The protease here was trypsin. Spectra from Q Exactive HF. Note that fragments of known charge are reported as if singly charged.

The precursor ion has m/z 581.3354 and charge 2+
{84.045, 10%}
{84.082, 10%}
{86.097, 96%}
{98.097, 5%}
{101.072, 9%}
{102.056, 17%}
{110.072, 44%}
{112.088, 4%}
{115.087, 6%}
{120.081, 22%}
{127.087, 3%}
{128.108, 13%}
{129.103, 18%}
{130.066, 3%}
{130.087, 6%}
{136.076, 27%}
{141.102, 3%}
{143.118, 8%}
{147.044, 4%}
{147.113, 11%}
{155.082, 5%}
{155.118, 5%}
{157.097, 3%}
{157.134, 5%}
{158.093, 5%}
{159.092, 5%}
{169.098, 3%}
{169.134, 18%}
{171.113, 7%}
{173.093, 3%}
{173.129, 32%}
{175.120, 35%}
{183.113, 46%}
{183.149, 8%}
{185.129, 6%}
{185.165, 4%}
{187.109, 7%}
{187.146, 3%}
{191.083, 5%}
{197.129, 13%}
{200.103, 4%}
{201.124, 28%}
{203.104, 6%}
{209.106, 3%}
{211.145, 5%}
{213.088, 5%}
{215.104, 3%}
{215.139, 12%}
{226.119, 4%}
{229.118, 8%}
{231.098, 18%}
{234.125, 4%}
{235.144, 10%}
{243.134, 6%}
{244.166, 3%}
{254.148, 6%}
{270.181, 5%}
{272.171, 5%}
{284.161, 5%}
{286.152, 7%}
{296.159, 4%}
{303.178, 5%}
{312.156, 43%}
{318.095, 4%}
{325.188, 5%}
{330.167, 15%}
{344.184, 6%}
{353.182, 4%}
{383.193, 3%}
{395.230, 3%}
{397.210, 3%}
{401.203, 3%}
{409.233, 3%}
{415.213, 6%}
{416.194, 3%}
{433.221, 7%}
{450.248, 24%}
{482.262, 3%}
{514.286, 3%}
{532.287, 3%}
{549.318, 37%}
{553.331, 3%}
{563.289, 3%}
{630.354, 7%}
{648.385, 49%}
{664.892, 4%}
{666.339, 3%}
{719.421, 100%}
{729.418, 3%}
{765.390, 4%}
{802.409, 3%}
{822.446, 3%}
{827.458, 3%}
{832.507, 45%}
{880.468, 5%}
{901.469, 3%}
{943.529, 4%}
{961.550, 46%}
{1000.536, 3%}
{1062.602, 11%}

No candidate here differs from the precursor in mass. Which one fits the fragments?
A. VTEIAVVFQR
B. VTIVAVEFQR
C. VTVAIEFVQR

Chosen: A (VTEIAVVFQR). Matched b and y ions: 12 for A, 6 for B and 6 for C.

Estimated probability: 99%
Fragment annotation:
175.120,y(1)
303.178,y(2)
450.248,y(3)
549.318,y(4)
648.385,y(5)
719.421,y(6)
832.507,y(7)
961.550,y(8)
1062.602,y(9)
201.124,b(2)
330.167,b(3)
514.286,b(5)
158.093,y(1)-17
286.152,y(2)-17
433.221,y(3)-17
532.287,y(4)-17
183.113,b(2)-18
312.156,b(3)-18
173.129,a(2)
143.118,internal AV-28
157.134,internal IA-28
171.113,internal AV
185.129,internal IA
203.104,internal TE-28
213.088,internal TE-18
215.139,internal EI-28
231.098,internal TE
243.134,internal EI
270.181,internal AVV
344.184,internal TEI
84.045,imm(E-18)
86.097,imm(L/I)
101.072,imm(Q)
102.056,imm(E)
112.088,imm(R-17)
120.081,imm(F)